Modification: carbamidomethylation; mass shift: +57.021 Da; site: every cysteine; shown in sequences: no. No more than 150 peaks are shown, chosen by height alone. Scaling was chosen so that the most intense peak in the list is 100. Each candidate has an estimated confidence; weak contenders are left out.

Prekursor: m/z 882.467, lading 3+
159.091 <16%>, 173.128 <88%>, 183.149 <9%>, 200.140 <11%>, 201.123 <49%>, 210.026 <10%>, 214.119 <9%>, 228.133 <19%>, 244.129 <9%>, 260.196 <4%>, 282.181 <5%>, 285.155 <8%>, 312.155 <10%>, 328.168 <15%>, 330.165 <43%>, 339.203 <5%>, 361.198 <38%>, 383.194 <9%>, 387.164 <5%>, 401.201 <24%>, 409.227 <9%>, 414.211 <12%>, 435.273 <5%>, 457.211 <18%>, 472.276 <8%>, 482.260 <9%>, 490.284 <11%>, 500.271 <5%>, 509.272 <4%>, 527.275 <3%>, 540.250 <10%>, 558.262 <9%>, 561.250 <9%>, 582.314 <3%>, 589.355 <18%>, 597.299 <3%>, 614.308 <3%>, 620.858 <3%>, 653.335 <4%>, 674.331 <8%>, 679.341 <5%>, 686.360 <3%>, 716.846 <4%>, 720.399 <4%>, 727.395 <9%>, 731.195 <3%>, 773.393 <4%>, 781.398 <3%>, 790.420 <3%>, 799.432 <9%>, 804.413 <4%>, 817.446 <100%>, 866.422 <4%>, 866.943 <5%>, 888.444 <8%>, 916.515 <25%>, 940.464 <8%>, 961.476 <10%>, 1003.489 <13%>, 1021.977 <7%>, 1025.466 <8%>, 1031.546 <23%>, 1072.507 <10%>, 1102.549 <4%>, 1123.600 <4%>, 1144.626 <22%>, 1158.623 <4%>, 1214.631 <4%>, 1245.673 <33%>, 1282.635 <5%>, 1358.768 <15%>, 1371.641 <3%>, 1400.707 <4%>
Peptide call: SLEAVNIWMDKITLDVPMVETLK, 0.99
Molecular formula: C119H197N27O36S2 | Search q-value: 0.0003 | Organism: Salmo salar | Observed mass: 2644.379 Da | Order taken from the database: S1-L2, W8-K11, E20-T21, L22-K23
Peak assignments: 260.196 y2+, 490.284 y4+, 589.355 y5+, 720.399 y6+, 817.446 y7+, 409.227 y7++, 916.515 y8+, 1031.546 y9+, 1144.626 y10+, 1245.673 y11+, 1358.768 y12+, 1158.623 y20++, 201.123 b2+, 330.165 b3+, 401.201 b4+, 500.271 b5+, 614.308 b6+, 727.395 b7+, 472.276 y4-H2O+, 799.432 y7-H2O+, 1214.631 y21-NH3++, 312.155 b3-H2O+, 383.194 b4-H2O+, 482.260 b5-H2O+, 173.128 a2+, 200.140 internal NI-CO, 214.119 internal VN, 228.133 internal NI, 244.129 internal DK, 285.155 internal AVN, 328.168 internal VPM, 414.211 internal NIW, 457.211 internal PMVE, 558.262 internal PMVET, 561.250 internal WMDK, 159.091 immonium W

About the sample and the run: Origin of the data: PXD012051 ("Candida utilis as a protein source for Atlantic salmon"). In terms of species, the sample is from Salmo salar. Atlantic salmon were fed a fishmeal control diet or diets with soybean meal and/or Candida utilis yeast to study distal intestine responses and plasma proteome changes. Plasma from four fish per diet (fishmeal, soybean meal, soybean meal plus 200 g/kg C. utilis, fishmeal plus 200 g/kg C. utilis) was sampled after 30 days of feeding and analysed by label-free proteomics. Recorded for this sample: material: blood plasma. Proteolysis was carried out with trypsin. The peptides were measured on Q Exactive.